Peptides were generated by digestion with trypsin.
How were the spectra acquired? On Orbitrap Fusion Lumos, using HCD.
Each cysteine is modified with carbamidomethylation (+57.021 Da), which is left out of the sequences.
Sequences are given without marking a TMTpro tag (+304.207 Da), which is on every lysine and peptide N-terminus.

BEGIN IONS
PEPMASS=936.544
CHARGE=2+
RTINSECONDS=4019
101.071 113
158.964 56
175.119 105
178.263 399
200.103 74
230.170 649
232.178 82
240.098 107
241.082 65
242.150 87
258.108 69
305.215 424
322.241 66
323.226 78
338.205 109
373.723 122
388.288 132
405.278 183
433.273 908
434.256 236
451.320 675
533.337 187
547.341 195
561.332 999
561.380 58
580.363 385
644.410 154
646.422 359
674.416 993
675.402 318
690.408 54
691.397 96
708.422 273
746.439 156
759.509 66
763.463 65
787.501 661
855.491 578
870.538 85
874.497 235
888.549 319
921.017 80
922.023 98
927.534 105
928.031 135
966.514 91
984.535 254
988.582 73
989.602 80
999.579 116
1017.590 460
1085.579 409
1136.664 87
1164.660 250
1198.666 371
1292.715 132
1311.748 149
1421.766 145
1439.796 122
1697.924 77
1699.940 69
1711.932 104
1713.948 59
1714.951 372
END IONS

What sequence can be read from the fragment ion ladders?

The uncharged mass of the precursor at m/z 936.544 (2+) is 1871.073 Da.

Here is the y series, read from the C-terminus and starting from water plus a proton (19.018):
y1 451.320: +432.302 = K(+304.21)
y2 580.363: +129.043 = E
y3 708.422: +128.059 = Q
y4 855.491: +147.069 = F
y5 984.535: +129.044 = E
y6 1085.579: +101.044 = T
y7 1198.666: +113.087 = L/I
y8 1311.748: +113.082 = L/I
y9 1439.796: +128.048 = Q
From the final y ion to the full peptide (MH+): 432.28 = Q with the terminal +304.21

b-ion ladder, read starting at the N-terminus, from a single proton (1.007):
b1 433.273: +432.266 = Q with the terminal +304.21
b2 561.332: +128.059 = Q
b3 674.416: +113.084 = L/I
b4 787.501: +113.085 = L/I
b5 888.549: +101.048 = T
b6 1017.590: +129.041 = E
b7 1164.660: +147.070 = F
b8 1292.715: +128.055 = Q
b9 1421.766: +129.051 = E
From the final b ion to the full peptide (MH+, water subtracted): 432.30 = K(+304.21)

Match = QQILTEFQEK, mass (calc.) = 1871.065 Da. The ladders do not distinguish L from I.

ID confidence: 99%
Labelled peaks: 451.320 (y1) | 580.363 (y2) | 708.422 (y3) | 855.491 (y4) | 984.535 (y5) | 1085.579 (y6) | 1198.666 (y7) | 1311.748 (y8) | 1439.796 (y9) | 433.273 (b1) | 561.332 (b2) | 674.416 (b3) | 787.501 (b4) | 888.549 (b5) | 1017.590 (b6) | 1164.660 (b7) | 1292.715 (b8) | 1421.766 (b9) | 690.408 (y3-H2O) | 691.397 (y3-NH3) | 966.514 (y5-H2O) | 870.538 (b5-H2O) | 999.579 (b6-H2O) | 405.278 (a1) | 533.337 (a2) | 646.422 (a3) | 759.509 (a4) | 989.602 (a6) | 1136.664 (a7) | 927.534 (prec-H2O++) | 928.031 (prec-NH3++) | 240.098 (int. QE-H2O) | 242.150 (int. QI) | 258.108 (int. QE) | 101.071 (imm(Q)) | 305.215 (tag ion)